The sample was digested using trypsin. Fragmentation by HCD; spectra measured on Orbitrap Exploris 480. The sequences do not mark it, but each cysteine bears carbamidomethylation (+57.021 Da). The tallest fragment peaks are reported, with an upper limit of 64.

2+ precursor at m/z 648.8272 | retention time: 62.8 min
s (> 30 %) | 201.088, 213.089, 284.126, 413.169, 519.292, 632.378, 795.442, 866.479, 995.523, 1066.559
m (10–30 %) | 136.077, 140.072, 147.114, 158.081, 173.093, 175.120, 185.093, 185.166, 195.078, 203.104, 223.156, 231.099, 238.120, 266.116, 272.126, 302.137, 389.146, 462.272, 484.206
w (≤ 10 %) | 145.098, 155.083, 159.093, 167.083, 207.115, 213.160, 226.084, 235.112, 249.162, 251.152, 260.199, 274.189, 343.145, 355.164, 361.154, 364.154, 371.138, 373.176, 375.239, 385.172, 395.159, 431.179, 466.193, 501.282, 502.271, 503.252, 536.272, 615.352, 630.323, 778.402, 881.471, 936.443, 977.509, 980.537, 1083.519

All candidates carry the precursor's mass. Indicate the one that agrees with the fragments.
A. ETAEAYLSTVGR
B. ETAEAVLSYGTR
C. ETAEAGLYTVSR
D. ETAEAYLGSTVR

ETAEAYLGSTVR (D). b and y ions matched to peaks: 10 for A, 8 for B, 10 for C and 13 for D.

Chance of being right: 0.99
Assignments: 175.120 (y1+), 274.189 (y2+), 375.239 (y3+), 462.272 (y4+), 519.292 (y5+), 632.378 (y6+), 795.442 (y7+), 866.479 (y8+), 995.523 (y9+), 1066.559 (y10+), 231.099 (b2+), 302.137 (b3+), 431.179 (b4+), 501.282 (y5-H2O+), 615.352 (y6-NH3+), 977.509 (y9-H2O+), 213.089 (b2-H2O+), 284.126 (b3-H2O+), 413.169 (b4-H2O+), 484.206 (b5-H2O+), 203.104 (a2+), 145.098 (int TA-CO), 155.083 (int TA-H2O), 173.093 (int TA), 201.088 (int AE), 207.115 (int AY-CO), 235.112 (int AY), 272.126 (int AEA), 364.154 (int EAY), 373.176 (int TAEA), 136.077 (imm(Y))